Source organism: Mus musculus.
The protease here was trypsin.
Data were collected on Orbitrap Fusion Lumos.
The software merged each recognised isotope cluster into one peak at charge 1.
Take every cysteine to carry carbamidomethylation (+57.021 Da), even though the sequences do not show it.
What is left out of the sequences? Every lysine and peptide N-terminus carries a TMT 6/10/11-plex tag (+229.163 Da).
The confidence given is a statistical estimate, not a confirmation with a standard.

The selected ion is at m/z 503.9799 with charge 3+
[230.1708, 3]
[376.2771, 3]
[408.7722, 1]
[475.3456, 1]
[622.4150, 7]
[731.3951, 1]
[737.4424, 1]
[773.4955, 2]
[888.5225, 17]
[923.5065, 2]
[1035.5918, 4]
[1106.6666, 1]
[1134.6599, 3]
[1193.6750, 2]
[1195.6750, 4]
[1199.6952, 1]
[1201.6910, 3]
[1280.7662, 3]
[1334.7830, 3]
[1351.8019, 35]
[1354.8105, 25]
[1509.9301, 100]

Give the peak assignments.
  230.1708 intact tag
  376.2771 y1+
  475.3456 y2+
  622.4150 y3+
  737.4424 y4+
  773.4955 b3+
  888.5225 b4+
  923.5065 y6+
  1035.5918 b5+
  1106.6666 a6+
  1134.6599 b6+
  1509.9301 p+

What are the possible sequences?
KGEDFVK, near certain, 99%